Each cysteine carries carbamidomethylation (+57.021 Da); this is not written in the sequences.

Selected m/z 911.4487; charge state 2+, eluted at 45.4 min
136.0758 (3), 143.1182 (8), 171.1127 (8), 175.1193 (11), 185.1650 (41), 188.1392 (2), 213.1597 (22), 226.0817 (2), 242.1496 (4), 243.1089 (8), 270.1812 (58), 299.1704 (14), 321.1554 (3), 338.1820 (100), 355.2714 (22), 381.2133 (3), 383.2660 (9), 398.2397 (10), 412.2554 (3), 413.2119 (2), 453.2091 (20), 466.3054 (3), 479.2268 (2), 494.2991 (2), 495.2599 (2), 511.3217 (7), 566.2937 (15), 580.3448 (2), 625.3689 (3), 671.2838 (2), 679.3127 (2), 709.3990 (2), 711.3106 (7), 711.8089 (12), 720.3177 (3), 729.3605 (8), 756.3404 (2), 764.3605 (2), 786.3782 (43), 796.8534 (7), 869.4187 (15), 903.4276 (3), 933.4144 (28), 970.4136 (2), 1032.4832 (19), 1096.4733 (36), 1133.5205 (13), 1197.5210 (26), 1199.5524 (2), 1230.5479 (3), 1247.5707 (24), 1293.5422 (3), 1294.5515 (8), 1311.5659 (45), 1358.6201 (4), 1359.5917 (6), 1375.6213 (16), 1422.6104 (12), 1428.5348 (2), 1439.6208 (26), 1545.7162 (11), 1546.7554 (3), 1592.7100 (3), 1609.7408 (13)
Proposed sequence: LVGLQNTYM(ox)GYLDYR
Probability correct: 0.99
Monoisotopic mass: 1820.8767 Da | Precursor error: +3.4 ppm | Explained intensity: 91% | Bond coverage: 13 of 14 | Source protein: Glycosyltransferase 8 domain-containing protein 2 (GLT8D2, Q9H1C3) | Residues: 196-210 | Taxon: Homo sapiens | Residues whose order the peaks leave open: L1-V2
Peaks accounted for: 175.12 (y1 +R), 338.18 (y2 +Y), 453.21 (y3 +D), 566.29 (y4 +L), 729.36 (y5 +Y), 786.38 (y6 +G), 933.41 (y7 +M(ox)), 1096.47 (y8 +Y), 1197.52 (y9 +T), 1311.57 (y10 +N), 1439.62 (y11 +Q), 720.32 (y11^2), 1609.74 (y13 +GL), 213.16 (b2 +LV), 270.18 (b3 +G), 383.27 (b4 +L), 511.32 (b5 +Q), 625.37 (b6 +N), 321.16 (y2-17), 869.42 (y7-64), 1032.48 (y8-64), 1133.52 (y9-64), 1247.57 (y10-64), 1294.55 (y10-17), 1375.62 (y11-64), 1422.61 (y11-17), 711.31 (y11-18^2), 711.81 (y11-17^2), 1592.71 (y13-17), 796.85 (y13-17^2), 494.30 (b5-17), 185.17 (a2), 355.27 (a4), 143.12 (internal GL-28), 171.11 (internal GL), 242.15 (internal LQ), 243.11 (internal QN), 299.17 (internal GLQ), 398.24 (internal VGLQ), 413.21 (internal GLQN), 136.08 (imm Y)

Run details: Sample source (organism): Homo sapiens. enzyme=trypsin. MS/MS fragmentation: HCD.